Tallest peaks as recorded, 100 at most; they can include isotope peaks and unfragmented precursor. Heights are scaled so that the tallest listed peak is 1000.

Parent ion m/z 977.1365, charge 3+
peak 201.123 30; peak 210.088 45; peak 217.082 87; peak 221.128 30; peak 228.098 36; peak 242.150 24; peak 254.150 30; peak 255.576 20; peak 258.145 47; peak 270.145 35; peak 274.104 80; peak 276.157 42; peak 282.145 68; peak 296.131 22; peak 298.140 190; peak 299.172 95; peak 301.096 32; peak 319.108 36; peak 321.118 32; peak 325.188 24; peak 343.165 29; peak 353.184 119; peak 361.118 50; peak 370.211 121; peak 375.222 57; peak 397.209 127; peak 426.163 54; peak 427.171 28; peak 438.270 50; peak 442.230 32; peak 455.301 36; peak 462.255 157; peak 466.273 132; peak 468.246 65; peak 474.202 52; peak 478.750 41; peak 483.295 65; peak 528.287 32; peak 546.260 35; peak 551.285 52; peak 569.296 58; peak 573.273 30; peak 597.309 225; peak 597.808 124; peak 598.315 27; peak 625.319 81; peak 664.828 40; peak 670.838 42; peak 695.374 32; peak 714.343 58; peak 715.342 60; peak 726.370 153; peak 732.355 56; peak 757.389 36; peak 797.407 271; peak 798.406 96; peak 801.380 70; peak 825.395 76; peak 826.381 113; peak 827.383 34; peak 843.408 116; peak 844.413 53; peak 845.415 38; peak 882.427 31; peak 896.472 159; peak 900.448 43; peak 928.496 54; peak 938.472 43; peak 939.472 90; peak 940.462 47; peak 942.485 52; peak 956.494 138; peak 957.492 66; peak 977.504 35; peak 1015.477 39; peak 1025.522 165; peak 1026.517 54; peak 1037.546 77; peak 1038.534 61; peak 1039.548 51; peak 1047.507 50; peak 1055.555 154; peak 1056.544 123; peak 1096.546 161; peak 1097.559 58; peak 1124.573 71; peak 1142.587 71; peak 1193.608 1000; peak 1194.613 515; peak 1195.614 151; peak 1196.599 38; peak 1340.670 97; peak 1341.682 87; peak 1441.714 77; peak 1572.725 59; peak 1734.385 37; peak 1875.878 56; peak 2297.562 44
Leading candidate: QGIAIMNDLVSEGC(+57.02)TFPAEVATYSVEK
Estimated confidence: 0.99
Modifications: carbamidomethylation on C14; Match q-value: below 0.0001; Precursor neutral mass: 2928.388 Da
Peak labels:
mz,ion
217.082,int(SE)
242.150,int(GIA)
258.145,y2-H2O
274.104,int(SEG)
276.157,y2
282.145,b3-NH3
298.140,int(PAE)
299.172,b3
301.096,int(GC(+57.02)T-H2O)
319.108,int(GC(+57.02)T)
343.165,int(NDL)
353.184,b4-NH3
361.118,int(MND)
370.211,b4
375.222,y3
397.209,int(PAEV)
442.230,int(NDLV)
455.301,a5
462.255,y4
466.273,b5-NH3
468.246,int(PAEVA)
474.202,int(IMND)
483.295,b5
569.296,int(PAEVAT)
597.309,y11++
597.808,y11++ iso1
598.315,y11++ iso2
625.319,y5
670.838,y12++
726.370,y6
797.407,y7
798.406,y7 iso1
801.380,y14++
825.395,b8-H2O
826.381,b8-NH3
827.383,b8-NH3 iso1
843.408,b8
844.413,b8 iso1
845.415,b8 iso2
896.472,y8
928.496,a9
938.472,b9-H2O
939.472,b9-NH3
956.494,b9
957.492,b9 iso1
1025.522,y9
1026.517,y9 iso1
1037.546,b10-H2O
1038.534,b10-NH3
1055.555,b10
1096.546,y10
1097.559,y10 iso1
1124.573,b11-H2O
1142.587,b11
1193.608,y11
1194.613,y11 iso1
1195.614,y11 iso2
1340.670,y12
1341.682,y12 iso1
1441.714,y13
1572.725,b15-NH3

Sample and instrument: Organism of origin: Fusarium graminearum. Sample details: extract: stress granule-enriched fraction. The enzyme used for digestion was trypsin. Analysis was carried out on Q Exactive.